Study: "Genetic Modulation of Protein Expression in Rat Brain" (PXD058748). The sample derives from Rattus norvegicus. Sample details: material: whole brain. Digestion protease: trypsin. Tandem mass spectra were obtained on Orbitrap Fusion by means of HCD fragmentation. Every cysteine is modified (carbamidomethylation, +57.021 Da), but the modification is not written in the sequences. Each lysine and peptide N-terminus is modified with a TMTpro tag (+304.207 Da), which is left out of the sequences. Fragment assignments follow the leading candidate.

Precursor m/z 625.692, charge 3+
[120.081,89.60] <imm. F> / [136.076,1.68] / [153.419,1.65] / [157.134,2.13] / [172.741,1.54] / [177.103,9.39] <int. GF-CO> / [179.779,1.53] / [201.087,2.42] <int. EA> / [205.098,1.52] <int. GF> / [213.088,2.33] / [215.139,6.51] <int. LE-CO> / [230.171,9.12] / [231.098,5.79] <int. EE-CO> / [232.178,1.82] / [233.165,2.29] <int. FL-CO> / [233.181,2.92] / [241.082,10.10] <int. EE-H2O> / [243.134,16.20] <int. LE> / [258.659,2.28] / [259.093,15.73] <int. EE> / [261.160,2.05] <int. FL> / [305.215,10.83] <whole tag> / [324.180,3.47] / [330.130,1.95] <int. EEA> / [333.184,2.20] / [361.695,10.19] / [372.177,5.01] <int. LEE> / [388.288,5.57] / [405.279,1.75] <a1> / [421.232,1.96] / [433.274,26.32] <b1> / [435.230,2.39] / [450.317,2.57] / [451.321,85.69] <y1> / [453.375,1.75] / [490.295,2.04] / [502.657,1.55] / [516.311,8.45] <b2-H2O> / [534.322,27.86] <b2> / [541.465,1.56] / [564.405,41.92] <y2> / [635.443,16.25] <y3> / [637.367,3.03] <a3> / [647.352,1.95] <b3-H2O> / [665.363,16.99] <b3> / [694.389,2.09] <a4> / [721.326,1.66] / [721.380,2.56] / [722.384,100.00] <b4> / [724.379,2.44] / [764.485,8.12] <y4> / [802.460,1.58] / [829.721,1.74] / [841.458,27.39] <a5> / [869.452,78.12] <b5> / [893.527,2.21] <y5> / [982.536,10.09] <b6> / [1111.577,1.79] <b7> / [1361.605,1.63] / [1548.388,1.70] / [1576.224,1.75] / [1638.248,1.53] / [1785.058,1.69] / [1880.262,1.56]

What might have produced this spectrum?
1) QTMGFLEEALK [0.99]

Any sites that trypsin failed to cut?
It has none.